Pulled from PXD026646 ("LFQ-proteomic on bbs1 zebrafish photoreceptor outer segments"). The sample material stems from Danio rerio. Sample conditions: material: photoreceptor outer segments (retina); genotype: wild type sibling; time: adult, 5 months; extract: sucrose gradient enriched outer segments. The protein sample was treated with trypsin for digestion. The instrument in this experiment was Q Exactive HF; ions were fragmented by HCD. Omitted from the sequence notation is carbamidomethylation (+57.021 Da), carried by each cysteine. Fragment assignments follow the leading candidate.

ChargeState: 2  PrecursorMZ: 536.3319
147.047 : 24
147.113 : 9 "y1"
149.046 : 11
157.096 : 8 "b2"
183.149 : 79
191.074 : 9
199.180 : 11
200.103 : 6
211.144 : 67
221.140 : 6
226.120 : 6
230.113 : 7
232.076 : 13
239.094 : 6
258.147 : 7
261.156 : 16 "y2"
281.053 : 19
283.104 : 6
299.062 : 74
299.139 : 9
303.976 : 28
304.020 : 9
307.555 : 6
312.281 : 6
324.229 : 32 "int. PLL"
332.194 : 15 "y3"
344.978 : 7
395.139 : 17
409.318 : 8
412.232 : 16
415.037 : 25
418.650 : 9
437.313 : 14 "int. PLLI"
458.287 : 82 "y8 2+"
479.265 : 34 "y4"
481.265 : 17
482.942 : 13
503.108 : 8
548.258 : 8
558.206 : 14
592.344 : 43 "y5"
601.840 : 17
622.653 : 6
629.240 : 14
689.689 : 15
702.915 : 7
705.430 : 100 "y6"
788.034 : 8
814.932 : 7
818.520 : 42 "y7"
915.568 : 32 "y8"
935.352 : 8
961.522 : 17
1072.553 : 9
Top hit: GVPLLIFANK
Reliability: almost certain
Formula: C52H86N12O12 | Explained intensity: 39% | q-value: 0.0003 | Source protein: ADP-ribosylation factor-like protein 3 (arl3l1, Q6PC92) | Position in protein: 123-132 | Species: Danio rerio | Stretches of unproven order: G1-V2